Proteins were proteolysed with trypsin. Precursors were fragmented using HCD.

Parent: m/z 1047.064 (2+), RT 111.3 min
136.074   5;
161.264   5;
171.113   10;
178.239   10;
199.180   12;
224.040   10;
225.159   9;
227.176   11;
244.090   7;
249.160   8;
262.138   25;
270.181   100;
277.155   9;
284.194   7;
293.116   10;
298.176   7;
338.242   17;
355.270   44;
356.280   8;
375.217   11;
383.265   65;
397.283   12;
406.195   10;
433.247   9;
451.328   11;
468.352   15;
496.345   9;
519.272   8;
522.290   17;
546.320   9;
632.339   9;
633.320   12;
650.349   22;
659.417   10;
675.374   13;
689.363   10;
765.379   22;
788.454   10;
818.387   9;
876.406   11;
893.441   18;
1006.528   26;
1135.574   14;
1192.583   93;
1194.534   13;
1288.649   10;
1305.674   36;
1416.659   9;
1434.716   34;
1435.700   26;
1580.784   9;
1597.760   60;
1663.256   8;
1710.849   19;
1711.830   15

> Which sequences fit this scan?
LGVLIYELGELQDQFIDK [99%]

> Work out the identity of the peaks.
136.074 → immonium Y
171.113 → b2
199.180 → int(LI-CO)
227.176 → int(LI)
244.090 → int(QD)
249.160 → int(IY-CO)
262.138 → y2
270.181 → b3
277.155 → int(IY)
293.116 → int(YE)
355.270 → a4
375.217 → y3
383.265 → b4
406.195 → int(IYE)
468.352 → a5
496.345 → b5
522.290 → y4
632.339 → y5-H2O
633.320 → y5-NH3
650.349 → y5
659.417 → b6
765.379 → y6
788.454 → b7
876.406 → y7-NH3
893.441 → y7
1006.528 → y8
1135.574 → y9
1192.583 → y10
1288.649 → y11-NH3
1305.674 → y11
1434.716 → y12
1597.760 → y13
1710.849 → y14

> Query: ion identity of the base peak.
m/z: 270.181 | Ion: b3 | Description: the first 3 residues (LGV), charge 1+

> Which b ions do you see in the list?
b2, b3, b4, b5, b6 and b7.

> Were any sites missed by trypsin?
No, none.